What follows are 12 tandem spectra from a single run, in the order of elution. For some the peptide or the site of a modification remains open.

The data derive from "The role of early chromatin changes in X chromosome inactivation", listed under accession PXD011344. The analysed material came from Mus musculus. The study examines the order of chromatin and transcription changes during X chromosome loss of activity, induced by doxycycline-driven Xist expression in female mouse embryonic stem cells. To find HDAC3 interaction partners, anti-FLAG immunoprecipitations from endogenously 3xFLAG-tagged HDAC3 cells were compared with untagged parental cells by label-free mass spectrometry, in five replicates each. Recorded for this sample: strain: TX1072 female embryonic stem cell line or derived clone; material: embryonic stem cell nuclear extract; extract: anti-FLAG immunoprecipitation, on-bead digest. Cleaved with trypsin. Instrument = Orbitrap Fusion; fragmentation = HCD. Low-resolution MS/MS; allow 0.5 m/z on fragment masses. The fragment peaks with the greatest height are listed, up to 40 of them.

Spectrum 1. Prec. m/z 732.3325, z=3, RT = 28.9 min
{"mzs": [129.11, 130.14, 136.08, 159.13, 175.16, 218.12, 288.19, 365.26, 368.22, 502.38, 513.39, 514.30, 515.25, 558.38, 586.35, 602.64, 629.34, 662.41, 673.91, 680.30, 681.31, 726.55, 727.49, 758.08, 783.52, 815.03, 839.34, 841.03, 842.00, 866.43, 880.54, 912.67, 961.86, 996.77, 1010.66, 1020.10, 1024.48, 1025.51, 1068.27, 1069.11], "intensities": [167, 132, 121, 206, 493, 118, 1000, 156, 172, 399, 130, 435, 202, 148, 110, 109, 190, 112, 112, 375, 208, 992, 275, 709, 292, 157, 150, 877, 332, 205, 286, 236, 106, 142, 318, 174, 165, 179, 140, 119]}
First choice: RLEDDRAWQGTADGGMMER picked at isotope +1
Match probability: 0.90
Formula: C88H140N30O32S2
Calculated mass: 2192.9691 Da
Fragment annotation: 175.16 y(1) +R | 218.12 y(3)^2 +ME | 680.30 y(6) +GGM | 866.43 y(8) +AD | 1024.48 y(10) +GT | 783.52 y(14)^2 | 841.03 y(15)^2 +D | 514.30 b(4) | 629.34 b(5) +D | 758.08 b(13)^2 | 815.03 b(15)^2 +GG | 880.54 b(16)^2 +M | 1010.66 b(18)^2 +ME | 662.41 y(6)-H2O | 839.34 b(7)-NH3 | 1025.51 b(8)-NH3 | 129.11 a(1) | 159.13 imm W | 515.25 b(4) M+1 | 681.31 y(6) M+1

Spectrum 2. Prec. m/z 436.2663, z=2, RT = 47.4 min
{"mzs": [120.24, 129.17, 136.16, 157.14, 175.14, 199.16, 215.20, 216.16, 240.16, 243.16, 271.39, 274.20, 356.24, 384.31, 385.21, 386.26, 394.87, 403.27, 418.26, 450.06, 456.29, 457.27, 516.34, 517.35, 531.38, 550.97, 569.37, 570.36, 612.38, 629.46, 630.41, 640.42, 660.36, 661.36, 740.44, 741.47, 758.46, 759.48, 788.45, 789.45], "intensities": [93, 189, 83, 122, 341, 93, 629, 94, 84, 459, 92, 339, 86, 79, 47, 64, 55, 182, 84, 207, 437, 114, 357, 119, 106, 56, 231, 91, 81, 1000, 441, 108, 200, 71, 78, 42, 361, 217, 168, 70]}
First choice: [+42.0106]-AELIQKK
Match probability: 0.40
Competing matches: [+42.0106]-AEILQKK (0.40)
These differ only by I and L, which have the same mass.
Fragment annotation for the first candidate: 403.27 y(3) +QKK | 516.34 y(4) +I | 629.46 y(5) +L | 758.46 y(6) +E | 243.16 b(2) +[+42.0106]-AE | 356.24 b(3) +L | 129.17 y(1)-H2O | 386.26 y(3)-NH3 | 612.38 y(5)-NH3 | 740.44 y(6)-H2O | 215.20 a(2) | 569.37 a(5) | 517.35 y(4) M+1 | 630.41 y(5) M+1 | 759.48 y(6) M+1

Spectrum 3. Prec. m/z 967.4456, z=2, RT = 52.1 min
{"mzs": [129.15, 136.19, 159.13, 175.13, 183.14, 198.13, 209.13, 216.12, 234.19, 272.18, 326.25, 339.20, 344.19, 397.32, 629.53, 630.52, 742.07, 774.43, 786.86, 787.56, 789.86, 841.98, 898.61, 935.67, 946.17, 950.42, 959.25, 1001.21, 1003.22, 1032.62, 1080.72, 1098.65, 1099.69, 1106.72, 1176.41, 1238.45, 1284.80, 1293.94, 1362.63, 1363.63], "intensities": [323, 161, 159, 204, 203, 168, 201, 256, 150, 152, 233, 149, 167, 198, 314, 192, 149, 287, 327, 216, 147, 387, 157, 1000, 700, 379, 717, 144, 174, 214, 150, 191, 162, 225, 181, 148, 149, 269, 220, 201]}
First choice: no confident match

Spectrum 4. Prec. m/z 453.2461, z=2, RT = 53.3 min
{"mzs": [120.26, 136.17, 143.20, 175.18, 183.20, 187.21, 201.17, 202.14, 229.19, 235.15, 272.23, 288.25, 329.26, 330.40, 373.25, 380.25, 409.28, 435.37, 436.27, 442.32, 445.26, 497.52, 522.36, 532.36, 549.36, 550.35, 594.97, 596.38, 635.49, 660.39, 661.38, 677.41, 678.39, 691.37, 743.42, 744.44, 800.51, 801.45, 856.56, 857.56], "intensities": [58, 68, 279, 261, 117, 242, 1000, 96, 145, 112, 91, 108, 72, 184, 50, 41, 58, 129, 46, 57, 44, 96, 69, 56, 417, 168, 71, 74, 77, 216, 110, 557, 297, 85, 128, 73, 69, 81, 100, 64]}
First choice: DLQNFLR
Match probability: 0.95
Formula: C40H64N12O12
Calculated mass: 904.4767 Da
Precursor error: +1.1 ppm
Fragment annotation: 175.18 y(1) +R | 288.25 y(2) +L | 435.37 y(3) +F | 549.36 y(4) +N | 677.41 y(5) +Q | 229.19 b(2) +DL | 532.36 y(4)-NH3 | 660.39 y(5)-NH3 | 201.17 a(2) | 329.26 a(3) | 120.26 imm F | 436.27 y(3) M+1 | 550.35 y(4) M+1 | 661.38 y(5)-NH3 M+1 | 678.39 y(5) M+1

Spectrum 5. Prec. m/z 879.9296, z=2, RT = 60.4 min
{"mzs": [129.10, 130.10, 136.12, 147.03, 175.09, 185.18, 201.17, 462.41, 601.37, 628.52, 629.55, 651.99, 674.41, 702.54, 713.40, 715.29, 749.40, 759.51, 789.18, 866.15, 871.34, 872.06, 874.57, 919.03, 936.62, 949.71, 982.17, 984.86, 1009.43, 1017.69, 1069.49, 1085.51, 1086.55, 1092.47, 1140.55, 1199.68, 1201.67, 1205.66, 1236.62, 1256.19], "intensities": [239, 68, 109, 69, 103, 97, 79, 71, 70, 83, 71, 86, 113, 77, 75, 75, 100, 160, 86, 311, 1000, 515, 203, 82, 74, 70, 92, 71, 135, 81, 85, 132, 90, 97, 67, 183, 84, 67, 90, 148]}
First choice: none found

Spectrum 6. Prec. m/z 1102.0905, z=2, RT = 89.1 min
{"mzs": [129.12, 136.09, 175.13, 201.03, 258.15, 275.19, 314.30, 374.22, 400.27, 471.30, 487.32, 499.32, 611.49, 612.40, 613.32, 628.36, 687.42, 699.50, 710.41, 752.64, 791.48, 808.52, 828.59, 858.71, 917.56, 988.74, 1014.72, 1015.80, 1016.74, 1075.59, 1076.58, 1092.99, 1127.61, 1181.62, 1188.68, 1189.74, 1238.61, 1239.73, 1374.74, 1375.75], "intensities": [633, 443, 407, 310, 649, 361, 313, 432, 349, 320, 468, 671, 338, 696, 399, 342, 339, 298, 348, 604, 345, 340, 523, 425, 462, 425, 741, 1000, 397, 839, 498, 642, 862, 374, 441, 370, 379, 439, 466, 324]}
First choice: unassigned

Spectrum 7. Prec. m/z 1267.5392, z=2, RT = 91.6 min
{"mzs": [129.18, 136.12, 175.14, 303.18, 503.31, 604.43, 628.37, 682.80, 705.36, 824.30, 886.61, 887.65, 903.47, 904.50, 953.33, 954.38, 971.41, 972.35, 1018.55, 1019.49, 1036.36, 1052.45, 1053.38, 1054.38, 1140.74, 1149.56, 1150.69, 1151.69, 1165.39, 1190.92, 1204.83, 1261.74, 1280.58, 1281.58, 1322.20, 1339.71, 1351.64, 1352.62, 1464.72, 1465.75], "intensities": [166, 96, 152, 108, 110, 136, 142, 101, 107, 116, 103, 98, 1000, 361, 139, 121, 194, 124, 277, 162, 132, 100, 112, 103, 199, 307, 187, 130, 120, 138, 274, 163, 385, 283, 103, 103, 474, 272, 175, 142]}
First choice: not identified

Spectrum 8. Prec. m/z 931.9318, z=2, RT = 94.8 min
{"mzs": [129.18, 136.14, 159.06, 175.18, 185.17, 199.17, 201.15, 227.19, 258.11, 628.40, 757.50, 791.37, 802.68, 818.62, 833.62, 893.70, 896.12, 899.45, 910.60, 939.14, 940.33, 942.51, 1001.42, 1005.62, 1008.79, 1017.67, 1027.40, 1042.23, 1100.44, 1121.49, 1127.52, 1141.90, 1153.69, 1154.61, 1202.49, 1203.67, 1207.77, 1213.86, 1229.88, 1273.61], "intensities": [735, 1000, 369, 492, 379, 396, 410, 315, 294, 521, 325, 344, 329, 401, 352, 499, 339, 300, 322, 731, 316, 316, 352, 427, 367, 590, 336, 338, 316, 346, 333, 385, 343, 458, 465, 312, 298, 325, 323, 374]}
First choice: no peptide assigned

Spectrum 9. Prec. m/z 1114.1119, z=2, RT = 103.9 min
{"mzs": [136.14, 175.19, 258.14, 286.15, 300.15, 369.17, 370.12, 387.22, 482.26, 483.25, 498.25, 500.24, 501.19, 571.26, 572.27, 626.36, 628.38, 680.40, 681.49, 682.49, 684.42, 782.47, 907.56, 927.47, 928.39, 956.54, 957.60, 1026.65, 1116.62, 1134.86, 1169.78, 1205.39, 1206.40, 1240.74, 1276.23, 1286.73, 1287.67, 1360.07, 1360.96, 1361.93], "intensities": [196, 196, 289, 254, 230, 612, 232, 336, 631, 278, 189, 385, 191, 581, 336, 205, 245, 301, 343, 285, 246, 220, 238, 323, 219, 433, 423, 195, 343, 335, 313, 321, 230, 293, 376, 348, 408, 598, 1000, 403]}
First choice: unidentified

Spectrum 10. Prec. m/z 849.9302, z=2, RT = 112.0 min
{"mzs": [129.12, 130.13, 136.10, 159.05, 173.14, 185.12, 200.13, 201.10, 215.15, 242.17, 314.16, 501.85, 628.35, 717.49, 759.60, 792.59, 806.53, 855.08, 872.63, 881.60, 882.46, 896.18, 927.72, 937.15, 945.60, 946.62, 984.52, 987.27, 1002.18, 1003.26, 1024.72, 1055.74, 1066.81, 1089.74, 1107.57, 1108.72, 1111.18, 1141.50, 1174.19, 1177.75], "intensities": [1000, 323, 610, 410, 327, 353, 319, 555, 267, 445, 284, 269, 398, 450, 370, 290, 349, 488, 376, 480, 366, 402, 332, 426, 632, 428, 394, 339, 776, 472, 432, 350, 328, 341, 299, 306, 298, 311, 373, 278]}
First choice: no confident match

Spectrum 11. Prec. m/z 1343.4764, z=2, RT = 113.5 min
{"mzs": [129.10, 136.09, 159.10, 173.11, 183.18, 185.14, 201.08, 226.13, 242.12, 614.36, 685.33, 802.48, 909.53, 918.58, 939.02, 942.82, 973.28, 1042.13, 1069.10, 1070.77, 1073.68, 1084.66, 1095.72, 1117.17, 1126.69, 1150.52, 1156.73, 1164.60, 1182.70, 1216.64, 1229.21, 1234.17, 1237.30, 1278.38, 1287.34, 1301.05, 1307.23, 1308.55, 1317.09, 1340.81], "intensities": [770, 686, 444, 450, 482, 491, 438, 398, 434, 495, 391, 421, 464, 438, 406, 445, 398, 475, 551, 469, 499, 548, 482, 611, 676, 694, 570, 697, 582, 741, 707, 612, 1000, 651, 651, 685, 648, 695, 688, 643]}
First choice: unknown

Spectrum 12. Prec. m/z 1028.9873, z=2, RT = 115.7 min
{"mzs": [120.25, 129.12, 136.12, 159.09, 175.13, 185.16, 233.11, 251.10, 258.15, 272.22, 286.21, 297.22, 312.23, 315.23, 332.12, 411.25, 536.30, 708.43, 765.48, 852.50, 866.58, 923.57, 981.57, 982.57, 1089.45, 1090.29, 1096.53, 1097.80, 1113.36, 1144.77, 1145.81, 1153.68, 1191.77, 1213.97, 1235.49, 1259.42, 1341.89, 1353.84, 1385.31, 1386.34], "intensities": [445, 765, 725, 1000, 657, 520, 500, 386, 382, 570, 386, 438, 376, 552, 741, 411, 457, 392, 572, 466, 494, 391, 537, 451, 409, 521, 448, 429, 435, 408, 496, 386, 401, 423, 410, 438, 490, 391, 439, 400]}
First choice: no peptide assigned